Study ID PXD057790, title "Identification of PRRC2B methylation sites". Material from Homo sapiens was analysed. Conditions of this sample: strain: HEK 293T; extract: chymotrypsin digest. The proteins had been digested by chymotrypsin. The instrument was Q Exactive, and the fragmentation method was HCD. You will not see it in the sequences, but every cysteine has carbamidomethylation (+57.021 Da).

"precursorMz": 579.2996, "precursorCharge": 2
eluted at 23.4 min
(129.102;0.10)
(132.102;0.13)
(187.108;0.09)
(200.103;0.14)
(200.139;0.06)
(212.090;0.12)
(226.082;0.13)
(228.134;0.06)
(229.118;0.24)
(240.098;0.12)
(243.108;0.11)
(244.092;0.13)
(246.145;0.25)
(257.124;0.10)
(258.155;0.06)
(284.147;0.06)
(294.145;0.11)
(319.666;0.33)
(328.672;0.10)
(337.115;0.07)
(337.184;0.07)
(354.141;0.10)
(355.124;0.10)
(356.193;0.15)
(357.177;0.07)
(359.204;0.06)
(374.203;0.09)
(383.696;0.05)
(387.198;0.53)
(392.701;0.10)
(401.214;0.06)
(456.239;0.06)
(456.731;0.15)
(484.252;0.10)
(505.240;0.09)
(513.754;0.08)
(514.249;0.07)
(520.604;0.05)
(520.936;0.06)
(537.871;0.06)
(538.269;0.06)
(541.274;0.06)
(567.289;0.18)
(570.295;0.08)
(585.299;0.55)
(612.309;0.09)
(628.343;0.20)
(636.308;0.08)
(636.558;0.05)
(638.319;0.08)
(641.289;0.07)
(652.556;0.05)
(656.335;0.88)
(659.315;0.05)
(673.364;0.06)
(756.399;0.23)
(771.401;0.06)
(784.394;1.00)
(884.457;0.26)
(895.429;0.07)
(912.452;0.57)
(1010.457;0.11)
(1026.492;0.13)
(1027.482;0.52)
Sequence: RTEPTAQQNL 0.99
Bond coverage: 8 of 9
Neutral mass: 1156.585 Da
Order not shown by the fragments: R1-T2
Annotated peaks:
- y1, 132.10
- y2, 246.15
- y3, 374.20
- y7, 771.40
- b2, 258.16
- b3, 387.20
- b4, 484.25
- b5, 585.30
- b6, 656.34
- b6^2, 328.67
- b7, 784.39
- b7^2, 392.70
- b8, 912.45
- b8^2, 456.73
- b9, 1026.49
- b9^2, 513.75
- y2-H2O, 228.13
- y2-NH3, 229.12
- y3-H2O, 356.19
- y3-NH3, 357.18
- b5-H2O, 567.29
- b5-H2O^2, 284.15
- b6-H2O, 638.32
- b6-H2O^2, 319.67
- b7-H2O^2, 383.70
- b8-NH3, 895.43
- b9-NH3^2, 505.24
- a3, 359.20
- a6, 628.34
- a7, 756.40
- a8, 884.46
- parent-H2O^2, 570.30
- int(AQ), 200.10
- int(QN), 243.11
- int(QQ), 257.12